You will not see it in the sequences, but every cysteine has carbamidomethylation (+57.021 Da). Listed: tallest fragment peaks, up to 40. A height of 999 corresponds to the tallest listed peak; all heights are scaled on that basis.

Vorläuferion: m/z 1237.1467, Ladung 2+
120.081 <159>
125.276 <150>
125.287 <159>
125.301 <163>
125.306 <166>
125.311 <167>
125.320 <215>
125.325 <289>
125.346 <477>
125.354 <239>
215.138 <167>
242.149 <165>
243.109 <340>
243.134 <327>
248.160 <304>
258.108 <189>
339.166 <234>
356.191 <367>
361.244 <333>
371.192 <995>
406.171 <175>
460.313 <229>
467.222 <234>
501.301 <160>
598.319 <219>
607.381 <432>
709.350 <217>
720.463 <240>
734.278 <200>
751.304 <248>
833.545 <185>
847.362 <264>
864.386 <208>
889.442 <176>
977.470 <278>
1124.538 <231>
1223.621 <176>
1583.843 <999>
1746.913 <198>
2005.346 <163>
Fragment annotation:
120.081 immonium F
215.138 a2
242.149 int QL
243.109 int NQ
243.134 b2
248.160 y2
258.108 int EQ
356.191 int QLN
361.244 y3
371.192 b3
406.171 int NQY
460.313 y4
598.319 b5
607.381 y5
709.350 b6-NH3
720.463 y6
751.304 int PDFNNY
833.545 y7
889.442 b7
1583.843 y13
1746.913 y14
Top hit: LEQLNQYPDFNNYLIFVLTK selected as M+1
Estimated probability: 90%
Lower-ranked matches: none close
Mods: none
Chemical formula: C117H174N26O33
Calculated mass: 2471.2737 Da
Species: Homo sapiens

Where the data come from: The sample comes from Homo sapiens. Digestion: trypsin. Fragmentation was done with HCD.